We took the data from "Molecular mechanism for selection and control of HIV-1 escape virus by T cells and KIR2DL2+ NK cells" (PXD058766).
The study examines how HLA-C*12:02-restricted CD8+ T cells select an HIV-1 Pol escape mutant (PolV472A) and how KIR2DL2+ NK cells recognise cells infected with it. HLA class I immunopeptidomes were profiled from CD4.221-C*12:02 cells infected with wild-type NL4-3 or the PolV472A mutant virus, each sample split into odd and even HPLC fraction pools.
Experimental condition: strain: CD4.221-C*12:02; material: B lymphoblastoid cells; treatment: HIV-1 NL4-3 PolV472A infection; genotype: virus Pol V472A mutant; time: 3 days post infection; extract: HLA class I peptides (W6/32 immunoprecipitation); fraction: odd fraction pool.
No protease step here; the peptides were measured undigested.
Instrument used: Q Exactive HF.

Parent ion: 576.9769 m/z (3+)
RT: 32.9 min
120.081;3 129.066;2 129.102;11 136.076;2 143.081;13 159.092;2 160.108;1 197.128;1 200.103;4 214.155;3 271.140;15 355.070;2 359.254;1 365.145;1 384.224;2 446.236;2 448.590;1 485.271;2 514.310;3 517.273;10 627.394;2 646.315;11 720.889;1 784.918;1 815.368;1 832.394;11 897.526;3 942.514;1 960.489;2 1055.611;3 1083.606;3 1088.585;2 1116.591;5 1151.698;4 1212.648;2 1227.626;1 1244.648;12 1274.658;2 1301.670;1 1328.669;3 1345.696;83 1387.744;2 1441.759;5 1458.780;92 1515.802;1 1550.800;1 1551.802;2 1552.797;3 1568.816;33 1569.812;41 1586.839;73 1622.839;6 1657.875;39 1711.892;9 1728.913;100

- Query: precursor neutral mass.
  Neutral mass = 3 × (m/z − 1.00728) = 1727.909 Da.

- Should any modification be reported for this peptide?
  No.

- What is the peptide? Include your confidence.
  AAQITQRKWEAAREA
Reliability: 0.99

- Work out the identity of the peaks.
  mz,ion
446.236,y4
517.273,y5
646.315,y6
832.394,y7
960.489,y8
1116.591,y9
1244.648,y10
1345.696,y11
1458.780,y12
1586.839,y13
1657.875,y14
143.081,b2
271.140,b3
384.224,b4
485.271,b5
897.526,b8
1083.606,b9
1212.648,b10
815.368,y7-NH3
1227.626,y10-NH3
1328.669,y11-NH3
1441.759,y12-NH3
720.889,y12-H2O^2+
1568.816,y13-H2O
1569.812,y13-NH3
784.918,y13-H2O^2+
1622.839,b14-NH3
1055.611,a9
1728.913,parent
200.103,int(AQ)
514.310,int(TQRK)
159.092,imm(W)

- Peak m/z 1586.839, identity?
  The signal at m/z 1586.839 corresponds to y13, namely the last 13 residues (QITQRKWEAAREA), charge 1+.